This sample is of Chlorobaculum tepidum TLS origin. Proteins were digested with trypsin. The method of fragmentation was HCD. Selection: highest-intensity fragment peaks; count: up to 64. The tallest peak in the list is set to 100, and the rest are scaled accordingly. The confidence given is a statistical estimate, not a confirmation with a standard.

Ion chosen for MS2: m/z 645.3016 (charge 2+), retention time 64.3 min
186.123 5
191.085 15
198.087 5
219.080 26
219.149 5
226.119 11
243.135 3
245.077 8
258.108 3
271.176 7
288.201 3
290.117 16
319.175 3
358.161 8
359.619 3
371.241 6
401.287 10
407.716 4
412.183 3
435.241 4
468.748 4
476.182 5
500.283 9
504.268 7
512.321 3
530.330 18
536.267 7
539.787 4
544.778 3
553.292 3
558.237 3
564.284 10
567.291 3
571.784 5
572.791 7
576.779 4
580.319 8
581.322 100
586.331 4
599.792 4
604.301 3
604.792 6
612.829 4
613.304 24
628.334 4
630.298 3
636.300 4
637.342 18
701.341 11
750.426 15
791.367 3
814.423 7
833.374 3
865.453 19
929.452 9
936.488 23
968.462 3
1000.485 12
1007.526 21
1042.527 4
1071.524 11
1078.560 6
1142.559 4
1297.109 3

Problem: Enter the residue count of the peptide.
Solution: Length: 11 residues.

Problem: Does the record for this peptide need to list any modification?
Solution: Yes, this peptide carries oxidation on M1 and oxidation on M10.

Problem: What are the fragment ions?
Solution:
  435.241 y3
  564.284 y4
  701.341 y5
  814.423 y6
  407.716 y6^2+
  929.452 y7
  1000.485 y8
  1071.524 y9
  536.267 y9^2+
  1142.559 y10
  571.784 y10^2+
  219.080 b2
  290.117 b3
  476.182 b5
  371.241 y3-64
  500.283 y4-64
  637.342 y5-64
  750.426 y6-64
  865.453 y7-64
  936.488 y8-64
  1007.526 y9-64
  504.268 y9-64^2+
  1078.560 y10-64
  539.787 y10-64^2+
  226.119 b3-64
  412.183 b5-64
  791.367 b8-64
  191.085 a2
  613.304 parent-64^2+
  636.300 parent-18^2+
  258.108 internal AAD

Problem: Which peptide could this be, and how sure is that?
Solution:
1. M(ox)AAADLHELM(ox)R (prob. 99%)